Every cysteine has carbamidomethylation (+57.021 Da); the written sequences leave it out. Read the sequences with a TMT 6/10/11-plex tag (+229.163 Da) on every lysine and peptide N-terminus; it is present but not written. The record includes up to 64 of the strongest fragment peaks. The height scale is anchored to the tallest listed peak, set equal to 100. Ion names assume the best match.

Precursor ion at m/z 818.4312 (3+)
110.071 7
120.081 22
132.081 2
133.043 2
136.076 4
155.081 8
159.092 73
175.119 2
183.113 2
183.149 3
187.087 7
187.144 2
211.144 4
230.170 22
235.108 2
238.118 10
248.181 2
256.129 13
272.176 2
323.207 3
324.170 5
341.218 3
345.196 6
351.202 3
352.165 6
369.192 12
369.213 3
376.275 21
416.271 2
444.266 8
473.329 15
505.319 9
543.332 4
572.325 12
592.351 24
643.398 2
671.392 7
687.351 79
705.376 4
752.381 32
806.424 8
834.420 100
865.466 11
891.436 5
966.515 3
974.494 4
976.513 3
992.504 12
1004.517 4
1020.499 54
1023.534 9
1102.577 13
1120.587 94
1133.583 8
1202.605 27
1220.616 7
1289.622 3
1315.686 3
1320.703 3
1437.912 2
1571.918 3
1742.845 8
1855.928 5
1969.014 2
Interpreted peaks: 376.275 = y1 +K | 505.319 = y2 +E | 592.351 = y3 +S | 752.381 = y4 +C | 865.466 = y5 +L | 966.515 = y6 +T | 1023.534 = y7 +G | 1120.587 = y8 +P | 1320.703 = y10 +SL | 345.196 = b1 +D | 444.266 = b2 +V | 572.325 = b3 +Q | 687.351 = b4 +D | 834.420 = b5 +F | 1020.499 = b6 +W | 1133.583 = b7 +I | 1220.616 = b8 +S | 1102.577 = y8-18 | 1202.605 = b8-18 | 1315.686 = b9-18 | 416.271 = a2 | 806.424 = a5 | 992.504 = a6 | 155.081 = internal PG | 183.149 = internal LP-28 | 211.144 = internal LP | 238.118 = internal PGT-18 | 256.129 = internal PGT | 369.213 = internal LPGT | 120.081 = immonium F | 133.043 = immonium C(cam) | 159.092 = immonium W | 230.170 = whole tag
Best candidate: DVQDFWISLPGTLCSEK, probability 99%
Chemical formula: C105[13C]8H175N23[15N]2O33S
Calculated mass: 2452.2714 Da
Order not fixed by the main ion series: none

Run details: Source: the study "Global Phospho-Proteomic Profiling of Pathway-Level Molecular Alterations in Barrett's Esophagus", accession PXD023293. The origin of the sample is Homo sapiens. The sample: material: esophageal biopsy; multiplexed: Barrett's esophagus, paired adjacent normal and non-Barrett's control biopsies. The protein sample was treated with trypsin for digestion. Run on Q Exactive HF-X. Charge deconvolution was applied to those fragments whose charge was readable.